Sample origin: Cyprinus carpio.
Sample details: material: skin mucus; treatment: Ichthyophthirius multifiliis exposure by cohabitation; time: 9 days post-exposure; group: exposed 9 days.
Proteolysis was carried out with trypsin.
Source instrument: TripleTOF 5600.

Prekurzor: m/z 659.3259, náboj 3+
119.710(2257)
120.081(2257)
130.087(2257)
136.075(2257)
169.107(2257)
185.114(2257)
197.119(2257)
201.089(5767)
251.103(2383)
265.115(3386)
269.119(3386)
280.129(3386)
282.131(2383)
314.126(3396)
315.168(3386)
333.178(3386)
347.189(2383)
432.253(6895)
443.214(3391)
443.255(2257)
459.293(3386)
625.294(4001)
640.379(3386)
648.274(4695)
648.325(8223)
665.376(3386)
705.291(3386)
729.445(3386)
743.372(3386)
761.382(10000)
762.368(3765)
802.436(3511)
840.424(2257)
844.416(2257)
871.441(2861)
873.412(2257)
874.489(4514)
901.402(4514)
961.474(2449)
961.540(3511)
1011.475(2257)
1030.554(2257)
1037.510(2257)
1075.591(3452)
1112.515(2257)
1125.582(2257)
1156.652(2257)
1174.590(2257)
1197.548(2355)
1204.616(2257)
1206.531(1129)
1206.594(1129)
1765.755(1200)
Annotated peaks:
- 333.178: y(3) +EGK
- 432.253: y(4) +V
- 648.325: y(6) +SE
- 874.489: y(8) +LL
- 901.402: b(8)
- 130.087: y(1)-NH3
- 315.168: y(3)-H2O
- 1197.548: b(11)-H2O
- 873.412: a(8)
Call: MQAELDNVNSLLSEVEGK
Reliability: very likely, 90%
Modifications: none
Formula: C82H138N22O32S
Share of listed intensity explained: 22%
Bonds covered: 5 of 17
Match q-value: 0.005
Neutral mass: 1974.956 Da